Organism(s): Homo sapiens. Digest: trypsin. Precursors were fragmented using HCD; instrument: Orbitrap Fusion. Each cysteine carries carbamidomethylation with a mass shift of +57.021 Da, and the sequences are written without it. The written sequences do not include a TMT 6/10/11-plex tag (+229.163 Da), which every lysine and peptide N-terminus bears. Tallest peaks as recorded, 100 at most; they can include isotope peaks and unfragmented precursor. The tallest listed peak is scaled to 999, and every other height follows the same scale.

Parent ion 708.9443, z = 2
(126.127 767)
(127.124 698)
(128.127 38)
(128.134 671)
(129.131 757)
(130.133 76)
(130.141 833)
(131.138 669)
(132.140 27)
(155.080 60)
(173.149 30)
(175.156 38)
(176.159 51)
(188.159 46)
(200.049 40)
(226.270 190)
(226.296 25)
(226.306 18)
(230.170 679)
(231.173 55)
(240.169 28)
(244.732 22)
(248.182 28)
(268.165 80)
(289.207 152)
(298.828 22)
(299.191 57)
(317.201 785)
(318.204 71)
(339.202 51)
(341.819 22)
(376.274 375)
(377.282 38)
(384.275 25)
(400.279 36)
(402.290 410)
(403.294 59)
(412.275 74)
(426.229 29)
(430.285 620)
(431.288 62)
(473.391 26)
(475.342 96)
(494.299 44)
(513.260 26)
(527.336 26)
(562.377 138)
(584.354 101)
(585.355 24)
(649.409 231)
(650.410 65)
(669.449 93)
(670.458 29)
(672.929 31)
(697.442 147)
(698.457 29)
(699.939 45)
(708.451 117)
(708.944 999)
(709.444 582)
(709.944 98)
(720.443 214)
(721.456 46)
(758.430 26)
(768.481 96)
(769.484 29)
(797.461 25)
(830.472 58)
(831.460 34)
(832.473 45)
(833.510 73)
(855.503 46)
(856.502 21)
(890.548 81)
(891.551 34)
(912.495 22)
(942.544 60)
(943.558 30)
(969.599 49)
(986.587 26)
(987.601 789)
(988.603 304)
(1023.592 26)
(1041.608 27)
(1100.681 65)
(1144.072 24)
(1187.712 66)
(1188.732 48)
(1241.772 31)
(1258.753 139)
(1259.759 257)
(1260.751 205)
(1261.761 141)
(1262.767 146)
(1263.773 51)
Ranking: {"SLPGLASSVK": "very high, 99%"}
Chemical formula: C58[13C]8H115N13[15N]2O18
Explained intensity: 84%
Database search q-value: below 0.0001
Order not fixed by the main ion series: none
Labelled peaks: reporter ion (126.127), reporter ion (127.124), reporter ion (128.127), reporter ion (128.134), reporter ion (129.131), reporter ion (130.133), reporter ion (130.141), reporter ion (131.138), reporter ion isotope (132.140), int(PG) (155.080), tag ion (230.170), tag ion isotope (231.173), int(LPG) (268.165), a1 (289.207), b1 (317.201), b1 isotope (318.204), int(PGLA) (339.202), y1 (376.274), a2 (402.290), a2 isotope (403.294), b2-H2O (412.275), b2 (430.285), b2 isotope (431.288), y2 (475.342), y8^2+ (494.299), b3 (527.336), y3 (562.377), b4 (584.354), b4 isotope (585.355), y4 (649.409), y4 isotope (650.410), a5 (669.449), a5 isotope (670.458), b5 (697.442), prec-H2O^2+ (699.939), prec^2+ (708.944), prec^2+ isotope (709.444), prec^2+ 2nd isotope (709.944), y5 (720.443), b6 (768.481), b6 isotope (769.484), b7 (855.503), b7 isotope (856.502), y7 (890.548), y7 isotope (891.551), b8 (942.544), y8-H2O (969.599), y8 (987.601), y8 isotope (988.603), b9-H2O (1023.592), b9 (1041.608), y9 (1100.681)